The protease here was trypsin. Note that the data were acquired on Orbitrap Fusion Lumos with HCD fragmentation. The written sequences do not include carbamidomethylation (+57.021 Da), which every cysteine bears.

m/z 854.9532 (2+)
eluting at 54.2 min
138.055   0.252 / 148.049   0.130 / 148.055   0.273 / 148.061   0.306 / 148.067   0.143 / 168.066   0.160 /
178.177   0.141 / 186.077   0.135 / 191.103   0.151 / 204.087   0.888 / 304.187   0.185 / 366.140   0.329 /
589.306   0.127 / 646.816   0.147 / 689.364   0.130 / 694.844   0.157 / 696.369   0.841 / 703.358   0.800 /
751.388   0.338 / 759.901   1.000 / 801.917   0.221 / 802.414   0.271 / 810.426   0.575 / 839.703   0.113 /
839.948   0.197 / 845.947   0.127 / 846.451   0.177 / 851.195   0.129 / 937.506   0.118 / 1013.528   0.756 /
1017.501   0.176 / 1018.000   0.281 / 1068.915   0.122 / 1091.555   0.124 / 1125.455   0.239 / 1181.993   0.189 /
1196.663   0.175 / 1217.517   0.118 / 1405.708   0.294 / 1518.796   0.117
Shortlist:
1. KENPNLPAGQENIITA, probable
Modifications: none
Chemical formula: C73H121N21O26
Monoisotopic mass: 1707.8792 Da
Error: +7.4 ppm
Explained intensity: 55%
Precursor neutral mass: 1707.892 Da
Termini: one end was not made by the enzyme
What each peak is:
  759.901 b14++
  696.369 b6+
  703.358 b13++
  1013.528 y10+
  810.426 b15++
  751.388 b14-NH3++
  1405.708 b13+
  802.414 b15-NH3++ isotope
  801.917 b15-NH3++
  304.187 y3+
  846.451 b8-H2O+
  694.844 b13-NH3++
  191.103 y2+
  646.816 b12++
  845.947 prec-H2O++
  1518.796 b14+